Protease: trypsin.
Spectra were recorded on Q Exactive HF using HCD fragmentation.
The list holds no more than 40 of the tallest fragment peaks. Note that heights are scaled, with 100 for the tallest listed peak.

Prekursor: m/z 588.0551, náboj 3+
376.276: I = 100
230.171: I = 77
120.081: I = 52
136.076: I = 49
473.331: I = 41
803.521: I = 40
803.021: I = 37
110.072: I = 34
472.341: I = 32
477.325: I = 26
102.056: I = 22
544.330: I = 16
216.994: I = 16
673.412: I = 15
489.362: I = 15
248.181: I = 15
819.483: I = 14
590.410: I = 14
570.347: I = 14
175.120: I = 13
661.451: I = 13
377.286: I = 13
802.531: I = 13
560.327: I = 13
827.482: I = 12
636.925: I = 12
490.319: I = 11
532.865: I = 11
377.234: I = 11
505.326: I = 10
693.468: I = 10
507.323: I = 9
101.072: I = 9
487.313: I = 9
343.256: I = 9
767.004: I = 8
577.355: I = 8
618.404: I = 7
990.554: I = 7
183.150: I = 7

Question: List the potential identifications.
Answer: [TMT6plex]-FLSLEPLK[TMT6plex]K[TMT6plex], very strong, 98%

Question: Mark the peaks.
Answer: y1 = 376.276, y4(2+) = 472.341, y7(2+) = 636.925, y8(2+) = 693.468, b1 = 377.234, b2 = 490.319, b3 = 577.355, b5 = 819.483, Imm-E = 102.056, Imm-F = 120.081, cleaved tag = 230.171

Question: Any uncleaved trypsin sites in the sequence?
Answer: 1, namely after K8.

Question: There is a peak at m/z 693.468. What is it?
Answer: At m/z 693.468 the ion is y8(2+), which denotes the last 8 residues (LSLEPLKK), charge 2+.

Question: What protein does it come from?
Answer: G1/S-specific cyclin-D1 (Ccnd1, P39948), residues 88 to 96; it is shared, with other genes numbering 1.

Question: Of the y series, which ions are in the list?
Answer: y1, y4, y7 and y8.